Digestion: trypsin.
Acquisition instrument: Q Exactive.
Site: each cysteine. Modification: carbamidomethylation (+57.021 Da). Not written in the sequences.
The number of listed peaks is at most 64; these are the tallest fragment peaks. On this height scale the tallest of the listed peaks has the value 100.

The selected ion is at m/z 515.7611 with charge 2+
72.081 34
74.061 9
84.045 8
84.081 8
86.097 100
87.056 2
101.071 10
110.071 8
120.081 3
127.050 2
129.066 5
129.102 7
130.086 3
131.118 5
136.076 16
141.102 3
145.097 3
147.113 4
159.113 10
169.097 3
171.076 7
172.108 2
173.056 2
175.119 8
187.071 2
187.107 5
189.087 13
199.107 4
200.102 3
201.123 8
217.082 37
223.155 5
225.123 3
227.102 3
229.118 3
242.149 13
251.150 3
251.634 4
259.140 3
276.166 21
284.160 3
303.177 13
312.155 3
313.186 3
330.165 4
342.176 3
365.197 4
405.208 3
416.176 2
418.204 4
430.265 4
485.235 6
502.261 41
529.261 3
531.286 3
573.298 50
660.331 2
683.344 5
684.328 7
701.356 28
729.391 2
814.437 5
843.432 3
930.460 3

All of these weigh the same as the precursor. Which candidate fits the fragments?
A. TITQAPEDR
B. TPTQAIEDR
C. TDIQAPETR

C fits best.

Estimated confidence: 0.99
Peaks accounted for:
175.119: y1
276.166: y2
405.208: y3
502.261: y4
251.634: y4^2
573.298: y5
701.356: y6
814.437: y7
217.082: b2
330.165: b3
529.261: b5
259.140: y2-NH3
485.235: y4-NH3
683.344: y6-H2O
684.328: y6-NH3
342.176: y6-H2O^2
312.155: b3-H2O
74.061: a1
189.087: a2
141.102: int. AP-CO
169.097: int. AP
172.108: int. QA-CO
199.107: int. PE-CO
200.102: int. QA
201.123: int. DI-CO
227.102: int. PE
229.118: int. DI
242.149: int. IQ
313.186: int. IQA
84.045: Imm-E-H2O
86.097: Imm-L/I
101.071: Imm-Q